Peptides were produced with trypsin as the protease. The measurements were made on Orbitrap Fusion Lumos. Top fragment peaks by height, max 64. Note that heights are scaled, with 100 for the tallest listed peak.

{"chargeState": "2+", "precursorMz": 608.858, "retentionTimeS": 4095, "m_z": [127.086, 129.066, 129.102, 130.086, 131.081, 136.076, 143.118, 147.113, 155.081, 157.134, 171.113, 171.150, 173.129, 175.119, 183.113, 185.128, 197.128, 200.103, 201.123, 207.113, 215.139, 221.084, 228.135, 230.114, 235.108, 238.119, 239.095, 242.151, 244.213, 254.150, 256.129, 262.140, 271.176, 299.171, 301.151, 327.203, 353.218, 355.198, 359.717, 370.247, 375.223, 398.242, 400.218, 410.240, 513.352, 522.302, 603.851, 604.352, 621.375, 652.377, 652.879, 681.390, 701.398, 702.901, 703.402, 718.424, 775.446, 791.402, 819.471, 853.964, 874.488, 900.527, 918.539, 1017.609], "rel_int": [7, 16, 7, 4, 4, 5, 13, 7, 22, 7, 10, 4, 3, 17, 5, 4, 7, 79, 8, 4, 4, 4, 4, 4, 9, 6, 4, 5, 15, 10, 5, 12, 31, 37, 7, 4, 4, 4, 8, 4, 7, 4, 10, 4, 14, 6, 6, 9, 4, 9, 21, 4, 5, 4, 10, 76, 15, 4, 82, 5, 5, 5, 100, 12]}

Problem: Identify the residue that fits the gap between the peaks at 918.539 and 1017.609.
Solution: That is a gap of 99.070, so it matches valine (V) (residue mass 99.068).

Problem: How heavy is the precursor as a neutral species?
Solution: (m/z − 1.00728) × 2 = 1215.701 Da.

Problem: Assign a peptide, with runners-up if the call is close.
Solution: GAAVVTPVFSLR
Probability correct: 99%

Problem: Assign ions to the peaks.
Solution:
129.066 b2+
143.118 int(AV-CO)
171.113 int(AV)
173.129 int(VT-CO)
175.119 y1+
183.113 int(VT-H2O)
197.128 int(PV)
200.103 b3+
201.123 int(VT)
207.113 int(FS-CO)
235.108 int(FS)
242.151 int(AAV)
271.176 y2-NH3+
299.171 b4+
359.717 y6++
370.247 a5+
398.242 b5+
410.240 y7++
522.302 y4+
604.352 y5-NH3+
621.375 y5+
701.398 y6-NH3+
718.424 y6+
819.471 y7+
900.527 y8-H2O+
918.539 y8+
1017.609 y9+

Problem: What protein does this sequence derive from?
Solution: 4-alpha-glucanotransferase (EHI_148560, C4LT26), residues 250 to 261.

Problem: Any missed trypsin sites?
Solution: No missed sites.